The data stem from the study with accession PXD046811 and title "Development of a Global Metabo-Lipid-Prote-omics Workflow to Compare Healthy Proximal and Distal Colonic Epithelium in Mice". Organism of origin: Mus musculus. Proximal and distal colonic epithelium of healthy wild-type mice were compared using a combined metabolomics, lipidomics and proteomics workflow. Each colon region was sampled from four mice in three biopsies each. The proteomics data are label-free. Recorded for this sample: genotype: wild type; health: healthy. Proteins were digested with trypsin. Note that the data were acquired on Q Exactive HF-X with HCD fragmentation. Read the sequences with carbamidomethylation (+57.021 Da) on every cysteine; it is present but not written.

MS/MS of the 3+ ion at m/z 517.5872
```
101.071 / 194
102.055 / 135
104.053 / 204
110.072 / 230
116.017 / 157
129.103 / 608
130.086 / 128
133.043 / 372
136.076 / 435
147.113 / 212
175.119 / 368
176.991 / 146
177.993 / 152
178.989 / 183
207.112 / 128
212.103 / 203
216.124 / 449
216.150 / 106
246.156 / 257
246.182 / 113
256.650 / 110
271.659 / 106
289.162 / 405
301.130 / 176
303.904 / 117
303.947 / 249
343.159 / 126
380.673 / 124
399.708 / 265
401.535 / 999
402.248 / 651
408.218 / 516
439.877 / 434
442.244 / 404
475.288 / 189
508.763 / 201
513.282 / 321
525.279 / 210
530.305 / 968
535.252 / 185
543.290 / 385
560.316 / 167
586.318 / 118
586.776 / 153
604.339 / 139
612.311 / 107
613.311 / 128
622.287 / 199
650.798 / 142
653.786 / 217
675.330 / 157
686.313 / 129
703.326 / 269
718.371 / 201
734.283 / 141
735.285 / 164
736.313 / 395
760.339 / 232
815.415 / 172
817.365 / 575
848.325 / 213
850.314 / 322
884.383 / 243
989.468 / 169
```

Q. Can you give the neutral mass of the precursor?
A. Take the m/z, subtract 1.00728, multiply what remains by 3, and you get 1549.740 Da.

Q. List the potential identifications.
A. KGEGYSNPNEGATVK - 99%

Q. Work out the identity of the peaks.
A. 147.11 (y1) | 246.18 (y2) | 475.29 (y5) | 604.34 (y6) | 718.37 (y7) | 815.42 (y8) | 408.22 (y8^2+) | 508.76 (y10^2+) | 535.25 (b5) | 622.29 (b6) | 736.31 (b7) | 129.10 (y1-H2O) | 130.09 (y1-NH3) | 586.32 (y6-H2O) | 399.71 (y8-NH3^2+) | 703.33 (y14-NH3^2+) | 102.06 (immonium E) | 136.08 (immonium Y)